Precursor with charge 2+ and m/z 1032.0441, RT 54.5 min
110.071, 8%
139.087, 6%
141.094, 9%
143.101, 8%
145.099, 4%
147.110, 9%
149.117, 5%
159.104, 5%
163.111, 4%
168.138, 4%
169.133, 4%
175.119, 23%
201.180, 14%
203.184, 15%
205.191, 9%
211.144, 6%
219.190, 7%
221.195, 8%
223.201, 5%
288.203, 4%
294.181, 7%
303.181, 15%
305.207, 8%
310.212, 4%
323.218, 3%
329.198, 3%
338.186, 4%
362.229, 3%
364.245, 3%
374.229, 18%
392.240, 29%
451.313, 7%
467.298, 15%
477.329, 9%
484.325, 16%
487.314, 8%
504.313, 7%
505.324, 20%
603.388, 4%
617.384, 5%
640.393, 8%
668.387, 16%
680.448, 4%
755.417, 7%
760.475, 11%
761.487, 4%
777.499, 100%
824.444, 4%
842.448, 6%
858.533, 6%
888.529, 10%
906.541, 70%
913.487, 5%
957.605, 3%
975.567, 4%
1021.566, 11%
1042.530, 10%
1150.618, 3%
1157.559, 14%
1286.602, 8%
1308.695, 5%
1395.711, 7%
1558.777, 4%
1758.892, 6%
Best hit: (itraq8)-SLYSSAEN(deam)EPPVPLVR
Confidence: 99%
Mods: an iTRAQ 8-plex tag on the N-terminus and deamidation on N8
Chemical formula: C85[13C]7H147N22[15N]O30
Theoretical neutral mass: 2062.0889 Da
Intensity explained: 66%
Peak identities:
110.071, 8% none
139.087, 6% none
141.094, 9% none
143.101, 8% none
145.099, 4% none
147.110, 9% none
149.117, 5% none
159.104, 5% none
163.111, 4% none
168.138, 4% none
169.133, 4% none
175.119, 23% y1
201.180, 14% none
203.184, 15% none
205.191, 9% none
211.144, 6% int. PL
219.190, 7% none
221.195, 8% none
223.201, 5% none
288.203, 4% none
294.181, 7% int. PPV
303.181, 15% none
305.207, 8% none
310.212, 4% int. VPL
323.218, 3% none
329.198, 3% none
338.186, 4% none
362.229, 3% none
364.245, 3% a1
374.229, 18% none
392.240, 29% b1
451.313, 7% none
467.298, 15% y4-NH3
477.329, 9% a2
484.325, 16% y4
487.314, 8% b2-H2O
504.313, 7% none
505.324, 20% b2
603.388, 4% int. PPVPLV
617.384, 5% none
640.393, 8% a3
668.387, 16% b3
680.448, 4% y6
755.417, 7% b4
760.475, 11% y7-NH3
761.487, 4% none
777.499, 100% y7
824.444, 4% b5-H2O
842.448, 6% b5
858.533, 6% none
888.529, 10% y8-H2O
906.541, 70% y8
913.487, 5% b6
957.605, 3% none
975.567, 4% none
1021.566, 11% y9
1042.530, 10% b7
1150.618, 3% y10
1157.559, 14% b8
1286.602, 8% b9
1308.695, 5% y12
1395.711, 7% y13
1558.777, 4% y14
1758.892, 6% none

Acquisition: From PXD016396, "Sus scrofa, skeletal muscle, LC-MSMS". The material is from Sus scrofa domesticus. Sample details: run type: fraction series; strain: Duroc x Landrace x Large White crossbred; material: longissimus dorsi skeletal muscle; multiplexed diets: control (1.31% lysine), lysine deficiency (0.83% lysine), lysine rescue, pooled reference; fraction: 12. The digestion used trypsin. Spectra were recorded on Orbitrap Fusion using HCD fragmentation.